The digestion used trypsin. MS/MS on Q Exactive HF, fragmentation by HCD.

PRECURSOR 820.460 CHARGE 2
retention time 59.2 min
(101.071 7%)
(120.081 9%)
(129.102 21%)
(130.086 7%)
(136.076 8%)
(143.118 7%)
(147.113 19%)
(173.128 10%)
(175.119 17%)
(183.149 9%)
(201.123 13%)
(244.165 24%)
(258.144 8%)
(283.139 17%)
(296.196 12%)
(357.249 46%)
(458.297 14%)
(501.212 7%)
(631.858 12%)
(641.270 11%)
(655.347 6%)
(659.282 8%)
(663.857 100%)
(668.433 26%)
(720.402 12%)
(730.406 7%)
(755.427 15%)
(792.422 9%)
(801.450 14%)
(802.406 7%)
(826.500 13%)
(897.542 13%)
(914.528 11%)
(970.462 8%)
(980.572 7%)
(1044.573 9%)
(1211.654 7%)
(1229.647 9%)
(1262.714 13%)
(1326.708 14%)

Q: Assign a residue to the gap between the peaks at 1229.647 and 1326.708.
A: The step is 97.061; proline (P) has residue mass 97.053 and matches it.

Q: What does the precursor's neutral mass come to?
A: The calculation (m/z − 1.00728) × 2 returns 1638.905 Da.

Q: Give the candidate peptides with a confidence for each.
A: {"ISLPGQM[Oxidation]AGTPITPLK": "99%"}

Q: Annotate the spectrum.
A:
| m/z | ion |
|---|---|
| 147.113 | y1 |
| 357.249 | y3 |
| 458.297 | y4 |
| 668.433 | y6 |
| 826.500 | y8 |
| 897.542 | y9 |
| 1044.573 | y10 |
| 1229.647 | y12 |
| 1326.708 | y13 |
| 663.857 | y13++ |
| 720.402 | y14++ |
| 201.123 | b2 |
| 129.102 | y1-H2O |
| 130.086 | y1-NH3 |
| 980.572 | y10-CH4SO |
| 1211.654 | y12-H2O |
| 1262.714 | y13-CH4SO |
| 631.858 | y13-CH4SO++ |
| 655.347 | y13-NH3++ |
| 296.196 | b3-H2O |
| 173.128 | a2 |
| 283.139 | int(PGQ) |
| 501.212 | int(PGQM[Oxidation]A) |
| 101.071 | immonium Q |

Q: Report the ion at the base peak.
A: m/z 663.857, ion y13++, the last 13 residues (PGQMAGTPITPLK), charge 2+.

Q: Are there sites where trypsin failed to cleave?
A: No site was missed.

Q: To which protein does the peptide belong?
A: Golgi reassembly-stacking protein 2 (GORASP2, Q9H8Y8), residues 213 to 228.

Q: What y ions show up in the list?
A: y1, y3, y4, y6, y8, y9, y10, y12, y13 and y14.